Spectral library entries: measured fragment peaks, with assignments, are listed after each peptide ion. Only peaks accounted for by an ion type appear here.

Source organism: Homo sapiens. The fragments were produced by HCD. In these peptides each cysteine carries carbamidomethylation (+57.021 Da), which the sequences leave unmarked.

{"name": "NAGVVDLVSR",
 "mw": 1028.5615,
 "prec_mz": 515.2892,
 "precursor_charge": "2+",
 "data": [[158.093,52,"a2"],[169.062,7,"b2-NH3"],[175.120,2,"y1"],[186.088,70,"b2"],[225.099,1,"b3-H2O"],[226.081,2,"b3-NH3"],[228.136,2,"int. AGV"],[229.117,1,"int. DL"],[243.109,59,"b3"],[262.153,9,"y2"],[314.183,18,"a4"],[325.152,6,"b4-NH3"],[342.178,26,"b4"],[361.220,9,"y3"],[474.305,30,"y4"],[506.283,3,"precursor-H2O++"],[589.332,36,"y5"],[688.401,100,"y6"],[787.465,12,"y7"],[844.491,71,"y8"]]}
Posterior probability: 0.99